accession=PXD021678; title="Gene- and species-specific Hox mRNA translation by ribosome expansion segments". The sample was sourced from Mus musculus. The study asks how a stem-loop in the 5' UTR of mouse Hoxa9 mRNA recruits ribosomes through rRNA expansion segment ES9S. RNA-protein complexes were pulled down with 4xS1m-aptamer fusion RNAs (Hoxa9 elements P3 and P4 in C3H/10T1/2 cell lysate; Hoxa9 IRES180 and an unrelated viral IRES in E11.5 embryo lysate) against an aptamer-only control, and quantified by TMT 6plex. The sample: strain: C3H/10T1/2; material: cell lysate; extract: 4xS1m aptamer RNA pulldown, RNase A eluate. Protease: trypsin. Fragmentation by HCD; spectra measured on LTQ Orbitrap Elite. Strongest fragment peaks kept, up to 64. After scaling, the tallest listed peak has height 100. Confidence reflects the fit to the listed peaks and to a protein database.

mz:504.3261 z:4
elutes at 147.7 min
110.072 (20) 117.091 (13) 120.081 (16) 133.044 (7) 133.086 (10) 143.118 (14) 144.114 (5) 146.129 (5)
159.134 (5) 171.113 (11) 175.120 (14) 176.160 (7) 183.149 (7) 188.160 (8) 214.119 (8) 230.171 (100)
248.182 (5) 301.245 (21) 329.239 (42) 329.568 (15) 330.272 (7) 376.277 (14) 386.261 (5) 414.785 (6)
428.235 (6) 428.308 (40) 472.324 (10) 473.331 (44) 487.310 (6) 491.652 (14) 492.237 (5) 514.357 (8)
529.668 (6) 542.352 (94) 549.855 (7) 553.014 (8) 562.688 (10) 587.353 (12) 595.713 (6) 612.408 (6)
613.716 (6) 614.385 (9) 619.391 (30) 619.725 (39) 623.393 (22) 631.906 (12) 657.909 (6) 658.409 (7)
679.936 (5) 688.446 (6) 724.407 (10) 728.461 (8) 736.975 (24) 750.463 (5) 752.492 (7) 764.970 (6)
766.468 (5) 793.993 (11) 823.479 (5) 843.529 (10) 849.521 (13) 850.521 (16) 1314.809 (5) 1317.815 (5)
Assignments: 376.277 (y1) | 473.331 (y2) | 329.568 (y4+++) | 631.906 (y6++) | 688.446 (y7++) | 736.975 (y8++) | 491.652 (y8+++) | 793.993 (y9++) | 529.668 (y9+++) | 843.529 (y10++) | 562.688 (y10+++) | 329.239 (b1) | 428.308 (b2) | 542.352 (b3) | 752.492 (b5) | 612.408 (y3-NH3) | 549.855 (y5-NH3++) | 623.393 (y6-NH3++) | 679.936 (y7-NH3++) | 728.461 (y8-NH3++) | 301.245 (a1) | 514.357 (a3) | 214.119 (int. VN) | 487.310 (int. EK[+229.1629]) | 120.081 (F immonium) | 230.171 (whole tag)
Interpretation: [+229.1629]-VVNPLFEK[+229.1629]RPK[+229.1629]
Probability: 0.99
Elemental formula: C86[13C]12H163N20[15N]3O21
Theoretical neutral mass: 2013.2708 Da
Matched intensity: 61%
Organism: Mus musculus
Order not fixed by the main ion series: F6-E7, K8-R9